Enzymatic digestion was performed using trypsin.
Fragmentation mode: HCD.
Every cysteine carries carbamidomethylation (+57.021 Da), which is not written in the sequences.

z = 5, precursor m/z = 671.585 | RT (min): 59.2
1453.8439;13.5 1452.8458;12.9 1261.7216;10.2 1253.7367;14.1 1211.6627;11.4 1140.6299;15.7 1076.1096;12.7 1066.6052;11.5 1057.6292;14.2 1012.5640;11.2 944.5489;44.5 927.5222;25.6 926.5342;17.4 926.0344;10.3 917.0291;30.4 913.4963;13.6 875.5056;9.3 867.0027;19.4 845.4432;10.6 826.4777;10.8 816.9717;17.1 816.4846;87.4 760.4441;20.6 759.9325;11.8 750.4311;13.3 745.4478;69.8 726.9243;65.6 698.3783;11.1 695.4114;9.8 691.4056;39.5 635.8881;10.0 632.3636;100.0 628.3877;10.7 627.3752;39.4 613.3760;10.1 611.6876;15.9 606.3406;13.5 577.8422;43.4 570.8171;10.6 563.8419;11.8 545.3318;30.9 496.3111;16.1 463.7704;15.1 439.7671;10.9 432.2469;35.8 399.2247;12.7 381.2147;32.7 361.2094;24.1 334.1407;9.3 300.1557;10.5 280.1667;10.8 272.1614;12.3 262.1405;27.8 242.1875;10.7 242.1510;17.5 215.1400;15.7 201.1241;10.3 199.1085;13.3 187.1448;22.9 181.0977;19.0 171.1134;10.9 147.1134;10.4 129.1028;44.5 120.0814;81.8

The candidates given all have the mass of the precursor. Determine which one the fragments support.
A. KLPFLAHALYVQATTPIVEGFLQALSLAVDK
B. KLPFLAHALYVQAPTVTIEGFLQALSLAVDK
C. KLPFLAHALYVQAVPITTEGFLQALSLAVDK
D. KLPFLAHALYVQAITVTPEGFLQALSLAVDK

The answer is B, KLPFLAHALYVQAPTVTIEGFLQALSLAVDK. b and y ion matches: 20 for A, 22 for B, 20 for C and 20 for D.

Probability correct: 99%
Fragment assignments:
632.36 y6
816.48 y8
120.08 F immonium
745.45 y7
726.92 b13(2+)
129.10 y1-H2O
944.55 y9
577.84 b10(2+)
691.41 b12(2+)
627.38 b11(2+)
432.25 y4
545.33 y5
917.03 b17-H2O(2+)
262.14 y2
927.52 y9-NH3
361.21 y3
187.14 int TI-CO
867.00 b16-NH3(2+)
181.10 int PT-H2O
242.15 int LQ
926.53 y9-H2O
816.97 b15-H2O(2+)
496.31 b9(2+)
1140.63 b21-NH3(2+)
215.14 int TI
463.77 y9-H2O(2+)
1057.63 y10
1253.74 b11
1453.84 b13 13C
199.11 int PT
1452.85 b13
399.22 int PTVT
272.16 int ALS
1066.61 b20-H2O(2+)
439.77 b8(2+)
171.11 int AV
242.19 b2
300.16 int IEG
147.11 y1
201.12 int TV
926.03 b17(2+)
1261.72 y12
875.51 b16(2+)
334.14 int EGF